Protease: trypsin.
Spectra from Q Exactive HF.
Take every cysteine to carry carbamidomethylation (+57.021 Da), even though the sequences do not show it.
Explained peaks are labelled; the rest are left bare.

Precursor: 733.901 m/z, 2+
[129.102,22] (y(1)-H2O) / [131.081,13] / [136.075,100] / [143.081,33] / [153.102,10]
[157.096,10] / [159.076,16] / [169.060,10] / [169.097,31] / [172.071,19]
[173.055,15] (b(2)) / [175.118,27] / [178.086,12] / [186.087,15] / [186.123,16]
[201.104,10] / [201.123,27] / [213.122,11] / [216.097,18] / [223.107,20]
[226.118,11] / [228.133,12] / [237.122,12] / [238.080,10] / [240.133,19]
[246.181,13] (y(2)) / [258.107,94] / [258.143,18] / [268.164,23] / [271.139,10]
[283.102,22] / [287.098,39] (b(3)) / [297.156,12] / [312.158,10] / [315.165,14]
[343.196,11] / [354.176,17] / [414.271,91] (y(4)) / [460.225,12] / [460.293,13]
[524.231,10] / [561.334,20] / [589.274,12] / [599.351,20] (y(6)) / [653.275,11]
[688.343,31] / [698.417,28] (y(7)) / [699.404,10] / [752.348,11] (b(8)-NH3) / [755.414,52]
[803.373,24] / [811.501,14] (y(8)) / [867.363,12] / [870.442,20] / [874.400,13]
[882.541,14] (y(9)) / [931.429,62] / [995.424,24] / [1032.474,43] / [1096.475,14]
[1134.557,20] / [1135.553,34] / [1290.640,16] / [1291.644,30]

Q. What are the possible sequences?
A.
#1 DGNLNAAIVGQPAVK [99%]
Likely also present: AADLTGADVEAM[Oxidation]MR [z=2] - 143.08 b(2), 175.12 y(1), 258.11 b(3), 524.23 y(4), 653.28 y(5), 867.36 y(7), 995.42 y(9), 1096.48 y(10)